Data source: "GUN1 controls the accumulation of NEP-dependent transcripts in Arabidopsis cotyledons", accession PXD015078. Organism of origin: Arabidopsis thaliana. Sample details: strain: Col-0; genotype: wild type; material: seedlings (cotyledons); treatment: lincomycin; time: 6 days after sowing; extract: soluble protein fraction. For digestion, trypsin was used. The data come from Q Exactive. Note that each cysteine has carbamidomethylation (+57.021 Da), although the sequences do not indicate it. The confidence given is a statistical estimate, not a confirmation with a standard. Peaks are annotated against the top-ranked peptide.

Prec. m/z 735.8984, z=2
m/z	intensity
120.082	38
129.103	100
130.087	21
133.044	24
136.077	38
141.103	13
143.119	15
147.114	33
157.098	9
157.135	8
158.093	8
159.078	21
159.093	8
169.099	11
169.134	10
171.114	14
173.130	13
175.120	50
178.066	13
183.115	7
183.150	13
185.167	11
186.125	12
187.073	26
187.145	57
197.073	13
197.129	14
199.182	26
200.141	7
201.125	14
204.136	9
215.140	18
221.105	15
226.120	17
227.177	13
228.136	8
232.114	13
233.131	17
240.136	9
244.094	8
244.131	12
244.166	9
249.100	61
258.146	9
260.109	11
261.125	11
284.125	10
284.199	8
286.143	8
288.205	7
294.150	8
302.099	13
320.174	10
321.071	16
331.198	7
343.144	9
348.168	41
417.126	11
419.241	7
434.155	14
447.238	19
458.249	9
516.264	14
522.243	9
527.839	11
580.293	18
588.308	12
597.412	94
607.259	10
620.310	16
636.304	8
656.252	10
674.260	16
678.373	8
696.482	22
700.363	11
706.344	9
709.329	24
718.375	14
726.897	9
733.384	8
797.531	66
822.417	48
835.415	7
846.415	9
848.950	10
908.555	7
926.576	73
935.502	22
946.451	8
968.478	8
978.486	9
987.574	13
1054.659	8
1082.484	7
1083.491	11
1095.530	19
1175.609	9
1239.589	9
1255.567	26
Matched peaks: 175.120 -> y1 +R; 288.205 -> y2 +L; 597.412 -> y5 +PVL; 696.482 -> y6 +V; 797.531 -> y7 +T; 926.576 -> y8 +E; 1054.659 -> y9 +K; 527.839 -> y9 2+; 678.373 -> y12 2+ +ADD; 187.073 -> b2 +DA; 302.099 -> b3 +D; 417.126 -> b4 +D; 674.260 -> b6 +KE; 158.093 -> y1-NH3; 908.555 -> y8-H2O; 656.252 -> b6-H2O; 159.078 -> a2; 726.897 -> prec-H2O 2+
Sequences that fit:
- DADDKETVPVLLR | 99%
Modifications: none | Elemental formula: C63H107N17O23 | Monoisotopic mass: 1469.7726 Da | Matched intensity: 26% | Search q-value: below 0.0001 | Neutral mass: 1469.782 Da